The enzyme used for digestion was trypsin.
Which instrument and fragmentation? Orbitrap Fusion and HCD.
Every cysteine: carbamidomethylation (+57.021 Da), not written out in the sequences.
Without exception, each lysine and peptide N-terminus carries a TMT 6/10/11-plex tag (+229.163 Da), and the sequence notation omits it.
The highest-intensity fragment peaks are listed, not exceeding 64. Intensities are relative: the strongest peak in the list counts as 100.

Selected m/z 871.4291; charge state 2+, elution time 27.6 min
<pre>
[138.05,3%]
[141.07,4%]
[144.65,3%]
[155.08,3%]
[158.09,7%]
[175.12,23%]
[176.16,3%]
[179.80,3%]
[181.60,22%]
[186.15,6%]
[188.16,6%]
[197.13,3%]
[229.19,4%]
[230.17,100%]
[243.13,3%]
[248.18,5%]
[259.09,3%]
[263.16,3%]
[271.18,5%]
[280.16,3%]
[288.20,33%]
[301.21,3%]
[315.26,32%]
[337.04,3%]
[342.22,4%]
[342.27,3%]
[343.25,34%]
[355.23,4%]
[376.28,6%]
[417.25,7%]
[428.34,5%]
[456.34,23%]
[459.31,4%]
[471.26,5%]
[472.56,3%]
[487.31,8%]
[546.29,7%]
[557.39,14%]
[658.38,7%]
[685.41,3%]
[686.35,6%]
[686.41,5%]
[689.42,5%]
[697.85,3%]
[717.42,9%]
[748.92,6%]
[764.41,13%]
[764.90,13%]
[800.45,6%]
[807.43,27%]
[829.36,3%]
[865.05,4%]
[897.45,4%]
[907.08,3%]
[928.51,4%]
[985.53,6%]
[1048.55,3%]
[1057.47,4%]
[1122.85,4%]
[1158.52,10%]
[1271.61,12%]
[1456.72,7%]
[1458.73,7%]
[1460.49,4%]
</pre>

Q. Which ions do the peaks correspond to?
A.
y1 +R: 175.12
y2 +I: 288.20
y3 +E: 417.25
y4 +E: 546.29
b1 +I: 343.25
b2 +L: 456.34
b3 +T: 557.39
b4 +C: 717.42
y1-NH3: 158.09
y2-NH3: 271.18
y6-CH4SO: 686.35
b5-CH4SO: 800.45
b6-CH4SO: 928.51
b7-CH4SO: 985.53
a1: 315.26
a2: 428.34
a4: 689.42
intact tag: 230.17

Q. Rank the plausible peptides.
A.
1) ILTCM[Oxidation]QGM[Oxidation]EEIR, 99%